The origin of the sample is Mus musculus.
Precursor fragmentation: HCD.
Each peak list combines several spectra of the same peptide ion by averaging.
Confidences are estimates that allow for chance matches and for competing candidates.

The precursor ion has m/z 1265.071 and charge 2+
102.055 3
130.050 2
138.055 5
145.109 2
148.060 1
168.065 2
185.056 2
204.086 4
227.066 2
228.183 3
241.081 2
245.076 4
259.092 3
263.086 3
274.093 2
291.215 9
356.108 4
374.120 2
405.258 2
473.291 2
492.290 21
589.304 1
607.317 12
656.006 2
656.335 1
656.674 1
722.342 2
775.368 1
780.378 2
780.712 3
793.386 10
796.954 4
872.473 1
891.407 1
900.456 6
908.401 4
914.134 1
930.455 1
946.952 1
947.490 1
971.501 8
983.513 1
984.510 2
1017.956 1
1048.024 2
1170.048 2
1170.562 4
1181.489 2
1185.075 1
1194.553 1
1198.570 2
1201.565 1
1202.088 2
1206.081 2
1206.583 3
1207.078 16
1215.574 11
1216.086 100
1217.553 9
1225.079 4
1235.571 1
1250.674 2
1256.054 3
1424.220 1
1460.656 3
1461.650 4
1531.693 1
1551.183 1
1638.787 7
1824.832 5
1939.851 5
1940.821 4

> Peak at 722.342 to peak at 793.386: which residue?
Observed 71.044, residue mass 71.037, matched to alanine (A).

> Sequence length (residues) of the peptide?
Its length is 21 residues.

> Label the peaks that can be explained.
{"291.215": "y1", "405.258": "y2", "492.290": "y3", "607.317": "y4", "722.342": "y5", "793.386": "y6", "908.401": "y7", "1181.489": "y10", "473.291": "b3", "900.456": "b7", "971.501": "b8", "589.304": "y4-H2O", "775.368": "y6-H2O", "1460.656": "y13-H3PO4", "1531.693": "y14-H3PO4", "1250.674": "b11-H3PO4", "1638.787": "b15-H3PO4", "1824.832": "b17-H3PO4", "1939.851": "b18-H3PO4", "872.473": "a7", "1216.086": "p-H3PO4²⁺", "1256.054": "p-H2O²⁺", "227.066": "internal ED-H2O", "245.076": "internal ED", "102.055": "imm(E)", "145.109": "tag ion", "1461.650": "y13-H3PO4 iso1"}

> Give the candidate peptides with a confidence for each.
[iTRAQ4plex]-TARPNSEAPLS[Phospho]GSEDADDSNK[iTRAQ4plex] - 90%; [iTRAQ4plex]-TARPNSEAPLSGS[Phospho]EDADDSNK[iTRAQ4plex] - 5%